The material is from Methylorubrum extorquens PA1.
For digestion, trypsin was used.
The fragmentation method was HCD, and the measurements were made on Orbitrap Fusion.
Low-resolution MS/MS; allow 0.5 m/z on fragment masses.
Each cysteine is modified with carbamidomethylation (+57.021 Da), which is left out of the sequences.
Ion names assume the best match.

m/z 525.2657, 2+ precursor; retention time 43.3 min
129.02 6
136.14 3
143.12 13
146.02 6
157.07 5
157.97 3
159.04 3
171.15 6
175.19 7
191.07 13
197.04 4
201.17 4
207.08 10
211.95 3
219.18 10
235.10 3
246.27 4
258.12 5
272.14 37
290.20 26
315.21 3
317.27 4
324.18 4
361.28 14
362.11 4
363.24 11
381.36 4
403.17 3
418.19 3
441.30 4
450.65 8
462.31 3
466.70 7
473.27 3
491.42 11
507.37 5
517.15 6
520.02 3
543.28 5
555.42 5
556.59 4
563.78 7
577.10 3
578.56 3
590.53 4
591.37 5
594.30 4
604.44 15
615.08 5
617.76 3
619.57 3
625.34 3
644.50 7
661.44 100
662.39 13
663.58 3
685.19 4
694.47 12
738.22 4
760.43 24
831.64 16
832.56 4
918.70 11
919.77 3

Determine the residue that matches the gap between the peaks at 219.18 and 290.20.
The interval measures 71.02 and matches alanine (A), residue mass 71.04.

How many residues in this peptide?
10 residues in total.

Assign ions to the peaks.
ion	m/z
y1	175.19
y3	363.24
y4	491.42
y5	604.44
y6	661.44
y7	760.43
y8	831.64
y9	918.70
b2	219.18
b3	290.20
y6-NH3	644.50
b2-H2O	201.17
b3-H2O	272.14
a2	191.07
a4	361.28
y6 13C	662.39
y8 13C	832.56
y9 13C	919.77

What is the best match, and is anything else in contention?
{"MSAVGLQGMR": "99%"}

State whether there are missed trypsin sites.
Count: 0.

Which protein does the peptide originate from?
GTP cyclohydrolase 1 (folE, Q84FV8), residues 39 to 48.

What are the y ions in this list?
y1, y3, y4, y5, y6, y7, y8 and y9.

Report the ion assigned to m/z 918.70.
The peak at m/z 918.70 belongs to y9, i.e. the last 9 residues (SAVGLQGMR), charge 1+.